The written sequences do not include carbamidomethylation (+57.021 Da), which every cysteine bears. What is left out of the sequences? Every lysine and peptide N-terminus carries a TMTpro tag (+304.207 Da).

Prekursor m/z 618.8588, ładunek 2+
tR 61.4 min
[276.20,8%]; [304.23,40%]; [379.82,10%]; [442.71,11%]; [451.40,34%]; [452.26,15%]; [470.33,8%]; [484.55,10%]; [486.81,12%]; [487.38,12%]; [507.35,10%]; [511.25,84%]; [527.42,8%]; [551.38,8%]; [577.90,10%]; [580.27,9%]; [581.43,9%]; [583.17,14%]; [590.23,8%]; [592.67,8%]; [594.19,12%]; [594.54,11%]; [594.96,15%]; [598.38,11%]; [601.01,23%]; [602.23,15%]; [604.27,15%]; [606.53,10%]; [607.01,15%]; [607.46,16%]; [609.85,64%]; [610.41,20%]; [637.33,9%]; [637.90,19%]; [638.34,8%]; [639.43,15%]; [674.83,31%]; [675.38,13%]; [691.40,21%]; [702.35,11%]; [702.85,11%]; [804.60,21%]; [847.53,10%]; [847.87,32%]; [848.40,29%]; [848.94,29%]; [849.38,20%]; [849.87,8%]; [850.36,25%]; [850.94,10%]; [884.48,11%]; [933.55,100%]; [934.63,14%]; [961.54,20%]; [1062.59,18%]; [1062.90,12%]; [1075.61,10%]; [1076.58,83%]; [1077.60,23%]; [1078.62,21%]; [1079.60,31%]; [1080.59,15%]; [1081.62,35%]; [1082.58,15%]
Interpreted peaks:
304.23	y(2)+ +ER
691.40	b(4)+
804.60	b(5)+ +L
933.55	b(6)+ +E
1062.59	b(7)+ +E
609.85	parent-H2O++
934.63	b(6)+ iso1
Best candidate: SVSLLEER (0.95)
Mods: only the fixed ones
Molecular formula: C47[13C]7H94N12[15N]2O18
Calculated monoisotopic mass: 1235.7046 Da
Intensity explained: 22%
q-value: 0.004
Protein match: Carbohydrate sulfotransferase 3 (CHST3, Q7LGC8)
Position in protein: 466-473
Residues whose order the peaks leave open: S1-L4

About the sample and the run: Material from Homo sapiens was analysed. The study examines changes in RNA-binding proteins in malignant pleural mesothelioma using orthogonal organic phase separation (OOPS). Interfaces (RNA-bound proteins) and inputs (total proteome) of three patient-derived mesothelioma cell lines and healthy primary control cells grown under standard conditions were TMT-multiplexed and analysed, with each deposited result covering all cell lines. Conditions of this sample: material: cultured cells; extract: OOPS interface (RNA-bound proteins); mixed conditions: mesothelioma patient-derived cell lines 7T, 8T, 13T and healthy primary control cells. Proteolysis: trypsin. Spectra were recorded on Orbitrap Fusion Lumos using CID fragmentation. Fragment masses are of low resolution, good to about 0.5 m/z.